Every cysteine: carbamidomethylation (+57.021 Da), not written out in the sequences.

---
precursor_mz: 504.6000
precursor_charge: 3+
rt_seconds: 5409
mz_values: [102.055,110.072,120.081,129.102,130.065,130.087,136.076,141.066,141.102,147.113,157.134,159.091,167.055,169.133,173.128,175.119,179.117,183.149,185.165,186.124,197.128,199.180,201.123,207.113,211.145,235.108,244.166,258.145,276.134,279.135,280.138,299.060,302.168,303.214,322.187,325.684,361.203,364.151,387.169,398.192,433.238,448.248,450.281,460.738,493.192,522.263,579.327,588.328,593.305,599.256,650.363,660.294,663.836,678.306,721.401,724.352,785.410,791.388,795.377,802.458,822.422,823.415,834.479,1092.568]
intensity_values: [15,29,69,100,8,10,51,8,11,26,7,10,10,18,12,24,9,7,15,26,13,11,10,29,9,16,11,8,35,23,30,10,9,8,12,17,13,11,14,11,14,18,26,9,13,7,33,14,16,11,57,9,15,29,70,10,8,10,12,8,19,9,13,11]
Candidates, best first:
- GKSFEEIAAEFRK 99%
Mods: none | Elemental formula: C68H106N18O21 | Theoretical neutral mass: 1510.7780 Da | Backbone bonds with an ion: 9 of 12 | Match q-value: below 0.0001 | Protein: Solute carrier family 2, facilitated glucose transporter member 2 (Slc2a2, P14246) | Organism: Mus musculus | Observed mass: 1510.778 Da | Order not shown by the fragments: G1-K2, S3-F4
Labelled peaks: {"102.055": "immonium E", "120.081": "immonium F", "129.102": "y1-H2O", "130.087": "y1-NH3", "147.113": "y1", "186.124": "b2", "303.214": "y2", "325.684": "y5 2+", "361.203": "y6 2+", "364.151": "int. SFE", "450.281": "y3", "493.192": "int. SFEE", "579.327": "y4", "650.363": "y5", "660.294": "b6-H2O", "663.836": "y11 2+", "678.306": "b6", "721.401": "y6", "791.388": "b7", "834.479": "y7", "1092.568": "y9"}

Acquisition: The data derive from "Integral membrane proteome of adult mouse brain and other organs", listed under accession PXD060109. The biological material was derived from Mus musculus. Recorded for this sample: genotype: wild type; material: intestine; extract: integral membrane fraction (carbonate-extracted); time: adult. Protease: trypsin.